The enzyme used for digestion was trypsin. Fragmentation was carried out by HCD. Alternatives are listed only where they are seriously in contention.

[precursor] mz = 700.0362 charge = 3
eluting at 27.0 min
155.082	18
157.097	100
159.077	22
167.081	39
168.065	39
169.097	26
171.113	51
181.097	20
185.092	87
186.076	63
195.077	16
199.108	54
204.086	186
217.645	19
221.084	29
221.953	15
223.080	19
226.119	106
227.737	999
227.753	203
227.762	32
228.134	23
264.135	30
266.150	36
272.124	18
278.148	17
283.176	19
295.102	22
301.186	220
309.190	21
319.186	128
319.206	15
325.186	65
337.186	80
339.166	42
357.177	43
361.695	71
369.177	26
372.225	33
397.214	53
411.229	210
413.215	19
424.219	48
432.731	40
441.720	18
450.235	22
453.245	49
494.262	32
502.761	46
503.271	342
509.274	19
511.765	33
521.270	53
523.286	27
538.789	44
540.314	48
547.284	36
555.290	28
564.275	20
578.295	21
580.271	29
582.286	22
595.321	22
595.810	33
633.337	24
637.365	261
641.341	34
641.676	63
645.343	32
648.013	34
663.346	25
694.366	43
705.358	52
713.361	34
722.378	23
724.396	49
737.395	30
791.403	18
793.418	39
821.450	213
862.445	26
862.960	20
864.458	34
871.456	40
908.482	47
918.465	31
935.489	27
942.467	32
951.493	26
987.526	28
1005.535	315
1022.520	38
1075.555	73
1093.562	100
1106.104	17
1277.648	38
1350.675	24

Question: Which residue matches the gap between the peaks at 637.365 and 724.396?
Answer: The difference is 87.031, which corresponds to serine (S), residue mass 87.032.

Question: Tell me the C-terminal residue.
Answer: Lysine, K.

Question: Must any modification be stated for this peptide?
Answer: No modifications to list.

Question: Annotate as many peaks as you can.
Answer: 503.271 [y11++], 1005.535 [y11], 637.365 [y7], 301.186 [y3], 821.450 [y9], 411.229 [y9++], 319.186 [y7++], 226.119 [int. PQ], 157.097 [int. PS-CO], 1093.562 [b12], 185.092 [int. PS], 337.186 [int. PPAA], 1075.555 [b12-H2O], 325.186 [int. PQV], 199.108 [int. TP], 521.270 [int. PSPPAA], 171.113 [int. TP-CO], 724.396 [y8], 453.245 [int. PQVQ], 424.219 [int. PTPQ], 540.314 [y6], 908.482 [y10], 538.789 [y12++], 357.177 [b4], 339.166 [b4-H2O], 871.456 [y19++], 167.081 [int. PS-H2O], 1022.520 [b11], 1277.648 [b14], 266.150 [int. PPA], 372.225 [y4], 645.343 [y15++], 494.262 [y11-H2O++], 987.526 [y11-H2O], 523.286 [y6-NH3], 862.445 [b9-H2O], 951.493 [b10], 369.177 [int. PSPS], 169.097 [int. AP], 663.346 [b7-H2O], 228.134 [a3], 159.077 [b2], 450.235 [int. PSPPA], 595.321 [int. PQVQAA], 582.286 [b6], 564.275 [b6-H2O], 181.097 [int. TP-H2O], 283.176 [y3-H2O], 791.403 [b8-H2O], 155.082 [int. PG], 272.124 [int. SPS]

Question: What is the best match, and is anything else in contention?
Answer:
1. GTPTPQVQAAAAPSPSPPAAPGK [99%]

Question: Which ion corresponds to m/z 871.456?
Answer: At m/z 871.456 the ion is y19++, which denotes the last 19 residues (PQVQAAAAPSPSPPAAPGK), charge 2+.

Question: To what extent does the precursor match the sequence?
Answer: Taking 700.0358 as the calculated m/z, the error equals +0.6 ppm.

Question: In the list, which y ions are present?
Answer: y3, y4, y6, y7, y8, y9, y10, y11, y12, y15 and y19.

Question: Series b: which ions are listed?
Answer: b2, b4, b6, b10, b11, b12 and b14.